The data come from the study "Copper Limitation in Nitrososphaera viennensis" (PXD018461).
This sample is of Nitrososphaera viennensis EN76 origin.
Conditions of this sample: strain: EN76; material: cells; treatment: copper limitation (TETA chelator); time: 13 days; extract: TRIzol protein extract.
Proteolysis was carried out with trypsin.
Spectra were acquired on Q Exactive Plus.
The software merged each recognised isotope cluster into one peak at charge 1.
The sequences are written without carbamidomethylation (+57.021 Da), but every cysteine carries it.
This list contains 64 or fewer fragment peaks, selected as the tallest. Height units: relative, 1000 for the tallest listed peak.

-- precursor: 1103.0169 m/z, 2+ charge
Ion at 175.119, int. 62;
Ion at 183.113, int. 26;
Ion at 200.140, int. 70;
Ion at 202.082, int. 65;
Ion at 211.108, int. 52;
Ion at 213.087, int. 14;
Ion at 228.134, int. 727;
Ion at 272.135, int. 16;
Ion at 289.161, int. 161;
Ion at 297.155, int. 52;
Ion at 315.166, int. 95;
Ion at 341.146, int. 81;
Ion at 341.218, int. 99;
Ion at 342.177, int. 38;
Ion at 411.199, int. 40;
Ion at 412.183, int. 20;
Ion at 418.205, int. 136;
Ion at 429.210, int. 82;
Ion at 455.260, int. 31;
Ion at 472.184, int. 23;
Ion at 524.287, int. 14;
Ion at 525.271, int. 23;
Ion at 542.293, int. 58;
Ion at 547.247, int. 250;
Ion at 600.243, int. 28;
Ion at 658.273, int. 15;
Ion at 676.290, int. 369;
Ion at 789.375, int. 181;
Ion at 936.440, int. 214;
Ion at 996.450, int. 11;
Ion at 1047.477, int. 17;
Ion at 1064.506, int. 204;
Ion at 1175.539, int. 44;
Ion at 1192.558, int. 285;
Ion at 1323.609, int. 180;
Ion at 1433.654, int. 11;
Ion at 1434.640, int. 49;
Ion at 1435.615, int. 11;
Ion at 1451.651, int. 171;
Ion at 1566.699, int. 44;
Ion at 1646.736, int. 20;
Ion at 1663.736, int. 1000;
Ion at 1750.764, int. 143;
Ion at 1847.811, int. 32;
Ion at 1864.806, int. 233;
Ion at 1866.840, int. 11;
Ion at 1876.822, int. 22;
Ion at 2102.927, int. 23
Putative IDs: {"ININSPDQMQQFIEEENR": "99%"}
Theoretical neutral mass: 2204.0168 Da | From protein: Archaeal thermosome (ths4, A0A060HLU1) | Residues: 257-274 | Precursor neutral mass: 2204.019 Da
Fragment annotation:
175.119	y1+
289.161	y2+
418.205	y3+
547.247	y4+
676.290	y5+
789.375	y6+
936.440	y7+
1064.506	y8+
1192.558	y9+
1323.609	y10+
1451.651	y11+
1566.699	y12+
1663.736	y13+
1750.764	y14+
1864.806	y15+
228.134	b2+
341.218	b3+
455.260	b4+
542.293	b5+
272.135	y2-NH3+
658.273	y5-H2O+
1047.477	y8-NH3+
1175.539	y9-NH3+
1433.654	y11-H2O+
1434.640	y11-NH3+
211.108	b2-NH3+
524.287	b5-H2O+
525.271	b5-NH3+
996.450	b9-NH3+
200.140	a2+
202.082	int NS
213.087	int PD
297.155	int INS-H2O
315.166	int INS
341.146	int PDQ
342.177	int NIN
429.210	int NINS
472.184	int PDQM
600.243	int PDQMQ